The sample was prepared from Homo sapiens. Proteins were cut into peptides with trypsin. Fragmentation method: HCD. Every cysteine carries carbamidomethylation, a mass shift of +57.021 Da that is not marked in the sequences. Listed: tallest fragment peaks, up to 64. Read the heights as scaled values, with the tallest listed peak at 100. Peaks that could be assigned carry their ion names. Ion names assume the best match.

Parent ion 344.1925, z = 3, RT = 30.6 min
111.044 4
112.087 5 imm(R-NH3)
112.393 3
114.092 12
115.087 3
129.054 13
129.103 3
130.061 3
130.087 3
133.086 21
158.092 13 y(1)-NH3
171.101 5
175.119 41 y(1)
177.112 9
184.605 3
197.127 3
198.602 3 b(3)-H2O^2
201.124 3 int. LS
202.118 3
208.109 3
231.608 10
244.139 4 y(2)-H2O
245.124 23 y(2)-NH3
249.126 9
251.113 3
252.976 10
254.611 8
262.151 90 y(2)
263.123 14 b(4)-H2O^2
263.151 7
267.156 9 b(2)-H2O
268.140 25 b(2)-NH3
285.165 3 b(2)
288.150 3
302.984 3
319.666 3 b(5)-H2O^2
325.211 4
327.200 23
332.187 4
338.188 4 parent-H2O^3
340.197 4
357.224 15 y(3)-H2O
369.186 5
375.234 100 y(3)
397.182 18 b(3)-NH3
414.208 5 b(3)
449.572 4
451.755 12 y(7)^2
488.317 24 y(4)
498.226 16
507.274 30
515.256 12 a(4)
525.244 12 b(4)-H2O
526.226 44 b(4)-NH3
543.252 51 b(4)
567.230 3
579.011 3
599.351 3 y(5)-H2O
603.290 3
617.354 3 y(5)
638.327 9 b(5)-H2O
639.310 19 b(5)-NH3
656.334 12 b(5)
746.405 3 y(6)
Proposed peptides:
#1 QREELLSR (0.99)
Mods: none; Formula: C42H75N15O15; Precursor mass error: -1.0 ppm; Backbone bonds with an ion: 7 of 7; Organism: Homo sapiens; Neutral mass: 1029.556 Da; Order taken from the database: none